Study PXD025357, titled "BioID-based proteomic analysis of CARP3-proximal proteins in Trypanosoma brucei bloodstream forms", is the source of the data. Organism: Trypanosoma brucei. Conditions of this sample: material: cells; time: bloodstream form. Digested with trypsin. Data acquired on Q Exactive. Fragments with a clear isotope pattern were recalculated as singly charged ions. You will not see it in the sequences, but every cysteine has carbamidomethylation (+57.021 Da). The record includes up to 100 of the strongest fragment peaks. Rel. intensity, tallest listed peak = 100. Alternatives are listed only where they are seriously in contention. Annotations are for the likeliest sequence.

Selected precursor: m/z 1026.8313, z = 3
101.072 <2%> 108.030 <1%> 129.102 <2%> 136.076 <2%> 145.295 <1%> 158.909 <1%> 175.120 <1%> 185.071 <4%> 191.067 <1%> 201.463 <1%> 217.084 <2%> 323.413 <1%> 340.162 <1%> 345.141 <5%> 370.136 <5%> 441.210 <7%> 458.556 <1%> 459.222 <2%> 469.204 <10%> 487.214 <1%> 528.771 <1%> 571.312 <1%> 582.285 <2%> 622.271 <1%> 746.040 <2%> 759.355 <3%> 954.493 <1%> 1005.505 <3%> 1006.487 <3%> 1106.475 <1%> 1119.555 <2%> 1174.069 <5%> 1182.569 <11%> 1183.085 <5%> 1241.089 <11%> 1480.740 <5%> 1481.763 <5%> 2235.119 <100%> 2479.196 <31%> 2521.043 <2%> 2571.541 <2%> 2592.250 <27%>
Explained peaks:
101.07 → Imm-Q
175.12 → y1
217.08 → b2
340.16 → PQGG internal
370.14 → b5-H2O
459.22 → a6
469.20 → b6-H2O
487.21 → b6
582.29 → b7-H2O
954.49 → y10
1005.51 → y19++
1174.07 → y22-NH3++
1182.57 → y22++
2235.12 → y21
2479.20 → y23
2592.25 → y24
Best hit: ESGGGVIDEPQGGEEEWVLRPSPTPAATGR (90%)
Chemical formula: C131H204N38O48
Calculated monoisotopic mass: 3077.4690 Da
Intensity explained: 74%
Backbone bonds with an ion: 8 of 29
Source protein: C2HC/C3H-type domain-containing protein (Tb07.21H15.370, Q57XS3)
Protein positions: 264-293
Protein's organism: Trypanosoma brucei
Measured neutral mass: 3077.472 Da
Residues whose order the peaks leave open: E1-S2, G3-V6, P10-Q11, G12-R20, P21-G29